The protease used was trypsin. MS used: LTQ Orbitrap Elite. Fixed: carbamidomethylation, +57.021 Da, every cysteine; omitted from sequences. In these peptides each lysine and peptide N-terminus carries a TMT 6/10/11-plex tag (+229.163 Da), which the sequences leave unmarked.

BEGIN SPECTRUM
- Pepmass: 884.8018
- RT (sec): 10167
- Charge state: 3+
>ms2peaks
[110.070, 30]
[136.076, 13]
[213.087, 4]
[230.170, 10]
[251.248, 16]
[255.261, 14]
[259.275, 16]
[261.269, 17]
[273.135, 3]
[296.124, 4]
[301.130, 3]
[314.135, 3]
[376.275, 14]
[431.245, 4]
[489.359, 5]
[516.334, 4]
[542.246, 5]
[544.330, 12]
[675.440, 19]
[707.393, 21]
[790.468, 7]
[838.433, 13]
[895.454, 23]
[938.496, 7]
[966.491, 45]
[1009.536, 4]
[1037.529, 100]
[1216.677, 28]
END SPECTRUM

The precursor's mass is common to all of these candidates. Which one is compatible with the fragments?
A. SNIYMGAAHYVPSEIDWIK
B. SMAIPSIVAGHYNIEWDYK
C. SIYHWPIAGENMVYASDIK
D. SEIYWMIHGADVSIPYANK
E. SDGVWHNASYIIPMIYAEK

The answer is A.

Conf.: 99%
Peaks accounted for:
110.070: imm H
136.076: imm Y
230.170: whole tag
273.135: int. HY-CO
296.124: int. PSE-H2O
301.130: int. HY
314.135: int. PSE
376.275: y1
431.245: b2
489.359: y2
516.334: a3
542.246: int. PSEID
544.330: b3
675.440: y3
707.393: b4
790.468: y4
838.433: b5
895.454: b6
938.496: a7
966.491: b7
1009.536: a8
1037.529: b8
1216.677: y8